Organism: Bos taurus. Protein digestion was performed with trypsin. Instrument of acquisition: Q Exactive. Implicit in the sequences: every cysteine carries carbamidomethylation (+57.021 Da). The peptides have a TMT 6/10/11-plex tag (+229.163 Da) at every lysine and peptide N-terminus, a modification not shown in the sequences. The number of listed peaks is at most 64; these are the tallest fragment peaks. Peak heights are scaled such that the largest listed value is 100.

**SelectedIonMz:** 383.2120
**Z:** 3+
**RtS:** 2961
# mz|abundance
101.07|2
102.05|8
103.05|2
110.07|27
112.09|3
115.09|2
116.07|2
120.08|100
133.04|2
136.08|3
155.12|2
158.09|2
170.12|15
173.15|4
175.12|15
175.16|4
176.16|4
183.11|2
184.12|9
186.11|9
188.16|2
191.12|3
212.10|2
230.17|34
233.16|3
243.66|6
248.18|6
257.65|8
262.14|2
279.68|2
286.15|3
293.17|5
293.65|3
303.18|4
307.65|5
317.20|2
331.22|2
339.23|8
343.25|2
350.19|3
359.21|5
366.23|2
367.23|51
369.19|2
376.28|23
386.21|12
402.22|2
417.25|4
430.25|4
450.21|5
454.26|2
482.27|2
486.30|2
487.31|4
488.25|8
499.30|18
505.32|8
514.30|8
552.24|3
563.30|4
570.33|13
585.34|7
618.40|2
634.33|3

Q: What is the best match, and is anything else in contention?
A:
  HFALM[Oxidation]QR: firm

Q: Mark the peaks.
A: immonium F (120.08), b(1) (367.23), intact tag (230.17), immonium H (110.07), y(4)-CH4SO (499.30), y(1) (175.12), y(5)-CH4SO (570.33), y(3)-CH4SO (386.21), b(1)²⁺ (184.12), b(2)²⁺ (257.65), a(1) (339.23), b(2) (514.30), b(3) (585.34), y(3) (450.21), b(3)²⁺ (293.17), y(4) (563.30), y(2) (303.18), y(2)-NH3 (286.15), y(5) (634.33), immonium R-NH3 (112.09), y(1)-NH3 (158.09), a(2) (486.30), immonium Q (101.07)